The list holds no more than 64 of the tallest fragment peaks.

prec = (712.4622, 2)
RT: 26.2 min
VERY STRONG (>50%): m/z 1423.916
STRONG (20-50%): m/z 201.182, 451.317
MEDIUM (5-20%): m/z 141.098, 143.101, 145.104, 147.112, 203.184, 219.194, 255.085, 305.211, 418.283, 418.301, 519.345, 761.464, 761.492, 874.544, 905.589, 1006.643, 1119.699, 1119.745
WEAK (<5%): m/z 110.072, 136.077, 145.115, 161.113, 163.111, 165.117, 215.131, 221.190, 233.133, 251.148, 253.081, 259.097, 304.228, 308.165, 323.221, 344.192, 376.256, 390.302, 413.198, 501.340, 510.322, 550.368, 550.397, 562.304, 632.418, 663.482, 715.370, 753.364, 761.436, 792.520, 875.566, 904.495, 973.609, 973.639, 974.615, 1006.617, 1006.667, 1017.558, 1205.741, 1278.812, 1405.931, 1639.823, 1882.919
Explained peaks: y1 +K[iTRAQ8plex] = 451.32, y2 +V = 550.40, y3 +L = 663.48, y4 +E = 792.52, y5 +L = 905.59, y6 +T = 1006.64, b1 +[iTRAQ8plex]-L = 418.30, b2 +T = 519.35, b3 +L = 632.42, b4 +E = 761.46, b5 +L = 874.54, b6 +V = 973.61, b2-18 = 501.34, a1 = 390.30, tag ion = 305.21, b6 iso1 = 974.62
Matches: {"[iTRAQ8plex]-LTLELVK[iTRAQ8plex]": "99%"}
Formula: C52[13C]14H118N14[15N]2O17 | Error: -12.1 ppm | Intensity explained: 24% | Backbone bonds with an ion: 6 of 6

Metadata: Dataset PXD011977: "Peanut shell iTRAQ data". This one is from Arachis hypogaea. Sample conditions: run type: fraction series; material: shell; extract: high-pH reversed-phase peptide fraction; itraq channels: mixed treatment conditions. Proteins were proteolysed with trypsin. Data were collected on TripleTOF 5600.